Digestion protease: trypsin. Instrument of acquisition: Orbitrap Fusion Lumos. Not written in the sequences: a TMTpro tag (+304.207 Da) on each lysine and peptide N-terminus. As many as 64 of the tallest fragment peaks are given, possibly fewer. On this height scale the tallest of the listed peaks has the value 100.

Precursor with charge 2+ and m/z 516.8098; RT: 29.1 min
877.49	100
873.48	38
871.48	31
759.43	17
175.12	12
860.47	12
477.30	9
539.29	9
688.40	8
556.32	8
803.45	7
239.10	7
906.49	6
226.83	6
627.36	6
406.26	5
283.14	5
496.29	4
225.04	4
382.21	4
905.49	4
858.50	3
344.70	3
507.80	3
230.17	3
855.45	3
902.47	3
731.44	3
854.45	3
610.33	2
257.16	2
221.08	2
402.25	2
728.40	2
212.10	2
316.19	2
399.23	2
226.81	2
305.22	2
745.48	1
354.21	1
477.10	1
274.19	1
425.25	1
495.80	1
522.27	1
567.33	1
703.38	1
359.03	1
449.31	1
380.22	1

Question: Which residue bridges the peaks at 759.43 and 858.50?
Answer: It works out to 99.07, which fits valine (V) (residue mass 99.07).

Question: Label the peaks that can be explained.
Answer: [(175.12, "y1"), (274.19, "y2"), (402.25, "y4"), (556.32, "y6"), (627.36, "y7"), (406.26, "b1"), (477.30, "b2"), (688.40, "b5"), (759.43, "b6"), (858.50, "b7"), (257.16, "y2-NH3"), (539.29, "y6-NH3"), (610.33, "y7-NH3"), (449.31, "a2"), (731.44, "a6"), (507.80, "precursor-H2O++"), (212.10, "internal-PGG"), (283.14, "internal-APGG"), (382.21, "internal-PGGAV"), (305.22, "whole tag")]

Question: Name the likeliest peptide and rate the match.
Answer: TAPGGAVR 0.99